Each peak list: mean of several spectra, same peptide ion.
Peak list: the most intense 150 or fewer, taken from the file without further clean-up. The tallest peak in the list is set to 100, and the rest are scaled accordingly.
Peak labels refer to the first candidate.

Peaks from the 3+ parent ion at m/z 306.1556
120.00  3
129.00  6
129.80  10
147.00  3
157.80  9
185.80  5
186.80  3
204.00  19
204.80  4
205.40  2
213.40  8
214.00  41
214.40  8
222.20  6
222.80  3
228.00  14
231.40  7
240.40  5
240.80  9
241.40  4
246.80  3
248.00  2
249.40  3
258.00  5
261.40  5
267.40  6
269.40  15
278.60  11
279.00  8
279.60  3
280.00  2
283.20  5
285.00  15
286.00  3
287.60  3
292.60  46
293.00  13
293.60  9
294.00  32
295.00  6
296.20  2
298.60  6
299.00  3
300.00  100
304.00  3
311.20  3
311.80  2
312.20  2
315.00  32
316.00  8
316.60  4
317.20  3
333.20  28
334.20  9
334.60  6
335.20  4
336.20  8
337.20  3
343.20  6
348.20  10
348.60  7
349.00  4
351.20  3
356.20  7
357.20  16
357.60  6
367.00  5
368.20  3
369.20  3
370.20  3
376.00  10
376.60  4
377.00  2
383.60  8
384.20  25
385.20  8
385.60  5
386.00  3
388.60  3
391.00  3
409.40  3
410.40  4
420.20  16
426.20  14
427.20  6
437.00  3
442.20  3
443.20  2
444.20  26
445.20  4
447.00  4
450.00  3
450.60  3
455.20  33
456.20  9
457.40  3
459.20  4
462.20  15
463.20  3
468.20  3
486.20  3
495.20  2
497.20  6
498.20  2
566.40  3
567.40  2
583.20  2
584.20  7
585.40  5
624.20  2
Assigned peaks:
m/z 204.00: y(2)
m/z 333.20: y(3)
m/z 462.20: y(4)
m/z 285.00: b(2)
m/z 384.20: b(3)
m/z 455.20: b(4)
m/z 228.00: b(4)++
m/z 292.60: b(5)++
m/z 357.20: b(6)++
m/z 444.20: y(4)-H2O
m/z 348.20: b(6)-H2O++
m/z 300.00: precursor-H2O+++
m/z 456.20: b(4) 13C
m/z 463.20: y(4) 13C
Matches:
1) FHVAEEGK (99%)
Calculated monoisotopic mass: 915.4450 Da; Intensity explained: 39%; Backbone bonds with an ion: 5 of 7; Residues the ladder does not order: F1-H2, G7-K8

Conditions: Source species: Danio rerio. These are CID spectra. Low-resolution MS/MS; allow 0.5 m/z on fragment masses.